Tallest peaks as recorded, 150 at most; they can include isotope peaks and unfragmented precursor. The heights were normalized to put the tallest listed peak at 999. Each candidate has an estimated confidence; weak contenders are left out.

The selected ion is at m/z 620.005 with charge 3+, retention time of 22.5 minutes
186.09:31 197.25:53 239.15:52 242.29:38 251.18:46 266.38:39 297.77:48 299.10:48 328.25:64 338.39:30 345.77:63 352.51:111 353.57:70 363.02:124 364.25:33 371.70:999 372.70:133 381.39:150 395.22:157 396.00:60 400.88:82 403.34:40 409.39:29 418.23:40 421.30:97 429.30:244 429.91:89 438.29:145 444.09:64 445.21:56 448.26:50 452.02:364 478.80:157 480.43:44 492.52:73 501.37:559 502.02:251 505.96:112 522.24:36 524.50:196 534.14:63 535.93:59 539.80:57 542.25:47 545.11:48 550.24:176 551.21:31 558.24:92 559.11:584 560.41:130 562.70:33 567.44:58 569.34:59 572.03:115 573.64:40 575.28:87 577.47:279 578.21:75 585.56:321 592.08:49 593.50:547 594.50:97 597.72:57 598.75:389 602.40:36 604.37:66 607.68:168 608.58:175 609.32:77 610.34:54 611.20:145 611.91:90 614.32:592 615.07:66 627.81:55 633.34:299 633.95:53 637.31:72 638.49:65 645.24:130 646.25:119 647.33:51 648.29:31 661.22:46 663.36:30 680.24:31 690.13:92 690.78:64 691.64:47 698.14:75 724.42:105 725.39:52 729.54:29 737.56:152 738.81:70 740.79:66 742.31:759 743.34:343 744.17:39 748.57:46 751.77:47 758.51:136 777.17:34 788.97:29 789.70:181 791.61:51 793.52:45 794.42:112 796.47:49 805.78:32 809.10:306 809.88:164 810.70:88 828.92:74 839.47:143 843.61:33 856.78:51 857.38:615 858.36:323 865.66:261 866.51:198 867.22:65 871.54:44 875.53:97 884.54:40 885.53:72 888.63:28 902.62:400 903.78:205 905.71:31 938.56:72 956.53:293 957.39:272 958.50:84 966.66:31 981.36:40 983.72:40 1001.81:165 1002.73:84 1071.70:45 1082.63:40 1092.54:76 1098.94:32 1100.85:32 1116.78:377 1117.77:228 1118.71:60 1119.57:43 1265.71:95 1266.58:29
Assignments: b2 242.29; y7++ 371.70; b7++ 395.22; y4 421.30; y8++ 429.30; b8++ 452.02; y9++ 478.80; b4 480.43; b9++ 501.37; y5 558.24; b10++ 559.11; y16+++ 577.47; b5 593.50; b5 isotope 594.50; b11++ 607.68; parent-H2O+++ 614.32; y12++ 633.34; y6 645.24; y13++ 690.13; y7-H2O 724.42; y7 742.31; y7 isotope 743.34; y14++ 758.51; b7 789.70; y15++ 809.10; y8 857.38; y8 isotope 858.36; y16++ 865.66; b8 902.62; b8 isotope 903.78; y9 956.53; b9 1001.81; b9 isotope 1002.73; b10 1116.78; b10 isotope 1117.77; y12 1265.71; y12 isotope 1266.58
Proposed peptides:
1. KLTHLPVIVDPSHGC[+57.0215]GK, probability 99%
Modifications: carbamidomethylation on C15 | Intensity explained: 55% | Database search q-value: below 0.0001 | Neutral mass: 1856.993 Da | Order not shown by the fragments: P6-V7, G14-K17

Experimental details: The sample is from Eubacterium limosum. Anaerobic cultures harvested at OD600 0.45; cryogrinding, RIPA and urea/thiourea lysis, TCA precipitation, trypsin digestion; 2D LC (high-pH C18, 8 fractions, then low-pH C18) on Orbitrap Fusion with CID/ETD ion-trap MS2. Recorded for this sample: strain: ATCC 8486; material: cells; medium: defined medium with 50 mM proline betaine; treatment: growth substrate proline betaine. Digestion was done with trypsin. Acquired on Orbitrap Fusion. The fragment scans are low resolution (about ±0.5 m/z).